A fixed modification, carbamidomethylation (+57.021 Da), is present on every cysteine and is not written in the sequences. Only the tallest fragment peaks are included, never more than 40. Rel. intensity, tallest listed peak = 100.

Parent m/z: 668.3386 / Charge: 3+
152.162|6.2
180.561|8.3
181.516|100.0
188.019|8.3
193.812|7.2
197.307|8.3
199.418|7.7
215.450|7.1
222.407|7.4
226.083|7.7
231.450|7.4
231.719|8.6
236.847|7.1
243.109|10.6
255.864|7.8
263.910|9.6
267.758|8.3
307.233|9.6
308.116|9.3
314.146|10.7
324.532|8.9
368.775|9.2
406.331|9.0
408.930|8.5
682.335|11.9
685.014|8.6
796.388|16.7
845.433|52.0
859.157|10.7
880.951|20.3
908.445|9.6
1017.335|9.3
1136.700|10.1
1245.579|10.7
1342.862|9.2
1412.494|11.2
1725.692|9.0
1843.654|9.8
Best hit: NQAPSVLRGGDSSLVMTDR, 0.60
Observed mass: 2001.994 Da
Peak labels:
152.162|6.2 <n/a>
180.561|8.3 <n/a>
181.516|100.0 <n/a>
188.019|8.3 <n/a>
193.812|7.2 <n/a>
197.307|8.3 <n/a>
199.418|7.7 <n/a>
215.450|7.1 <n/a>
222.407|7.4 <n/a>
226.083|7.7 <b2-NH3>
231.450|7.4 <n/a>
231.719|8.6 <n/a>
236.847|7.1 <n/a>
243.109|10.6 <b2>
255.864|7.8 <n/a>
263.910|9.6 <n/a>
267.758|8.3 <n/a>
307.233|9.6 <n/a>
308.116|9.3 <n/a>
314.146|10.7 <b3>
324.532|8.9 <n/a>
368.775|9.2 <n/a>
406.331|9.0 <n/a>
408.930|8.5 <n/a>
682.335|11.9 <n/a>
685.014|8.6 <n/a>
796.388|16.7 <n/a>
845.433|52.0 <y16^2>
859.157|10.7 <n/a>
880.951|20.3 <y17^2>
908.445|9.6 <y8>
1017.335|9.3 <n/a>
1136.700|10.1 <n/a>
1245.579|10.7 <n/a>
1342.862|9.2 <n/a>
1412.494|11.2 <n/a>
1725.692|9.0 <n/a>
1843.654|9.8 <n/a>

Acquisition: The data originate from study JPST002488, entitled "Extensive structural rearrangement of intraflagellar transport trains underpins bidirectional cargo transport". Sample species: Chlamydomonas reinhardtii. Deciliated cilia cross-linked in situ with 1 mM DSSO, acetone precipitated, reduced, alkylated, digested with trypsin/LysC, C18 desalted, fractionated by Superdex 30 size exclusion chromatography; Orbitrap Eclipse LC-MS with FAIMS at several compensation voltages. Sample details: strain: CC-4422 (dhc1b-3, mt+); genotype: dhc1b-3 temperature-sensitive dynein-2 heavy chain mutant; material: cilia; treatment: 34 °C for 10 hours, in situ DSSO cross-linking; medium: Tris-acetate-phosphate (TAP); extract: DSSO cross-linked peptides, size exclusion chromatography fraction; fraction: SEC C4. Proteolytic enzyme: trypsin. MS instrument: Orbitrap Eclipse.